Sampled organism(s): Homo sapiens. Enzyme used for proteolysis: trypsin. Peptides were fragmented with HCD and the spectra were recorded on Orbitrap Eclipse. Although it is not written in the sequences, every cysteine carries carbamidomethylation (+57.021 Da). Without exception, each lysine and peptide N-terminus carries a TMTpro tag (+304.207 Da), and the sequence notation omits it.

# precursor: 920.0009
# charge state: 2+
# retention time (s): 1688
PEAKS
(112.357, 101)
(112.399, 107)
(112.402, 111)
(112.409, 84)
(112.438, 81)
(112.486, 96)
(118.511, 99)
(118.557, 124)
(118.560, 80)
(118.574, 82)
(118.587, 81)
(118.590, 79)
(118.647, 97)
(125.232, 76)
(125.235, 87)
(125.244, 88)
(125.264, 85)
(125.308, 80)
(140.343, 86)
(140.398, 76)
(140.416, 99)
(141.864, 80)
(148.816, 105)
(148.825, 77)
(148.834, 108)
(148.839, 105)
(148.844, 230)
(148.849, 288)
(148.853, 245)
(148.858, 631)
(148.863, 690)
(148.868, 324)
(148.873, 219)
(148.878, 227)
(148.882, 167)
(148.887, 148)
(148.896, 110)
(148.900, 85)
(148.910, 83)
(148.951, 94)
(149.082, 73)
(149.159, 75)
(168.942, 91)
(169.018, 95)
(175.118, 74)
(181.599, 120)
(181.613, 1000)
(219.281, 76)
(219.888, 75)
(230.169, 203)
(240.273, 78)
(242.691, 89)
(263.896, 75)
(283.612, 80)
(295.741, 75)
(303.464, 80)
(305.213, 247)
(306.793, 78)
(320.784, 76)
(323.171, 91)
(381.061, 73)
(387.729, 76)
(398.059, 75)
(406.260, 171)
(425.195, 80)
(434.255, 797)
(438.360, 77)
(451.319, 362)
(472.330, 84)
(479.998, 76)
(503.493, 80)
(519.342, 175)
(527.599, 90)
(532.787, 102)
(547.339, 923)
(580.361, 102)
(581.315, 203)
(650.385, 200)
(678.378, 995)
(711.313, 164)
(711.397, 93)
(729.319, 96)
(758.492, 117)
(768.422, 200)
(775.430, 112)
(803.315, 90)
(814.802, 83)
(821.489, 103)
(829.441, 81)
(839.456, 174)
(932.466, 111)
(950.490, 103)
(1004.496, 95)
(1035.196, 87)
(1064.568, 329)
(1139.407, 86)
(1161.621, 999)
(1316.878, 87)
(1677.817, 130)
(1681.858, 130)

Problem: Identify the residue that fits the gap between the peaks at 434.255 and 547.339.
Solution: Subtraction gives 113.084, which matches the residue mass of leucine or isoleucine (L/I) (113.084).

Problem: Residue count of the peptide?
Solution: 11 amino acid residues.

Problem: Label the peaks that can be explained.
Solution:
mz,ion
451.319,y1 +K
580.361,y2 +E
711.397,y3 +M
768.422,y4 +G
839.456,y5 +A
1064.568,y7 +PQ
532.787,y7^2+
1161.621,y8 +P
581.315,y8^2+
434.255,b1 +E
547.339,b2 +L
678.378,b3 +M
775.430,b4 +P
950.490,y6-17
406.260,a1
519.342,a2
650.385,a3
323.171,int(PPQ)
305.213,tag ion

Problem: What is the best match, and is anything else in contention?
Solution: ELMPPQAGMEK
Confidence in the match: confident
Alternative assignments: none close

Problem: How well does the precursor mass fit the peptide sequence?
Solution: The error is -3.0 ppm relative to the theoretical m/z of 920.0036.

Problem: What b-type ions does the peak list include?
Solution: b1, b2, b3 and b4.

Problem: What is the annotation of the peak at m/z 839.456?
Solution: The annotation at m/z 839.456 is y5, which stands for the last 5 residues (AGMEK), charge 1+.